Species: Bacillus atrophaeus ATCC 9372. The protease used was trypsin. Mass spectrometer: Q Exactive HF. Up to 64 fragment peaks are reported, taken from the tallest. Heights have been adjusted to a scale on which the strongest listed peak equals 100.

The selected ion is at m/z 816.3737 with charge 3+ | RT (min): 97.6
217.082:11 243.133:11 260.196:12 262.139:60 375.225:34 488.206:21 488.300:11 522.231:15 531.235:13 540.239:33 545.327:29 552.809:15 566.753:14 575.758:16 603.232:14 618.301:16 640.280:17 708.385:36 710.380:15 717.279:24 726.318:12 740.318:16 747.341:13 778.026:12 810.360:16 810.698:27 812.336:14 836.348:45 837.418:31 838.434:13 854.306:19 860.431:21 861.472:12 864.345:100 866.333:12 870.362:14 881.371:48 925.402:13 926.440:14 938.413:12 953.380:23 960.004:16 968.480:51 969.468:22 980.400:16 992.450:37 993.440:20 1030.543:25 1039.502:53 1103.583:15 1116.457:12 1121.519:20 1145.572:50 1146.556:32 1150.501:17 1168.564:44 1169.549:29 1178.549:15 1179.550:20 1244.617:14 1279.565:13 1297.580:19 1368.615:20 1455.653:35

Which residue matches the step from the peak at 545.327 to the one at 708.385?
The residue matching the gap of 163.058 is tyrosine (Y), residue mass 163.063.

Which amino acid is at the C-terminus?
K = lysine.

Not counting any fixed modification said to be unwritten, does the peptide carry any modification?
No modification to report.

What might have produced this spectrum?
DTDRDNFKSAEEAMEYGLIDK
Match probability: 99%
Other possibilities: none in contention

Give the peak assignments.
ion	m/z
b(2)	217.082
y(2)	262.139
y(3)	375.225
b(4)	488.206
y(4)	488.300
b(9)-H2O++	531.235
b(9)++	540.239
y(5)	545.327
b(10)-H2O++	566.753
b(10)++	575.758
b(5)	603.232
b(11)++	640.280
y(6)	708.385
b(6)	717.279
b(13)++	740.318
y(20)+++	778.026
prec-H2O+++	810.360
prec-NH3+++	810.698
a(7)	836.348
b(7)	864.345
b(15)++	870.362
y(8)	968.480
b(17)++	980.400
b(8)	992.450
y(9)	1039.502
b(10)	1150.501
y(10)	1168.564
b(11)	1279.565
y(11)	1297.580
y(12)	1368.615
y(13)	1455.653